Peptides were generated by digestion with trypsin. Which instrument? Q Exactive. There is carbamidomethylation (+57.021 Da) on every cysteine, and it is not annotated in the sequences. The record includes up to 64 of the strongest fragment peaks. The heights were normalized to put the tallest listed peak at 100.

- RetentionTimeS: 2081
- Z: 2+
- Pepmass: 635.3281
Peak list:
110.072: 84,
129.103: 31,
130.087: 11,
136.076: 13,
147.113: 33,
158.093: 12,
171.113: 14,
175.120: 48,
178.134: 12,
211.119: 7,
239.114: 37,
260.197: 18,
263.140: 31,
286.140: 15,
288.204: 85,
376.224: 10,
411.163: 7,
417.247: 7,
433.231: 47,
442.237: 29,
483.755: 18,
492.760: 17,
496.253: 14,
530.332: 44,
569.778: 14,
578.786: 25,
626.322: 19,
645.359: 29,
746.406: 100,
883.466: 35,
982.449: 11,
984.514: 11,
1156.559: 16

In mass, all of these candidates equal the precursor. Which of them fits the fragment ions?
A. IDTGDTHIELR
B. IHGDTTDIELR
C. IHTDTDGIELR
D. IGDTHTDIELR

The answer is D.

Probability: 0.99
Peak identities:
mz,ion
110.07,Imm-H
158.09,y1-NH3
171.11,b2
175.12,y1
211.12,int. TH-CO
239.11,int. TH
286.14,b3
288.20,y2
411.16,int. GDTH
417.25,y3
433.23,y7-H2O++
442.24,y7++
483.76,y8-H2O++
492.76,y8++
530.33,y4
569.78,y10-H2O++
578.79,y10++
626.32,p-H2O++
645.36,y5
746.41,y6
883.47,y7
982.45,b9
984.51,y8
1156.56,y10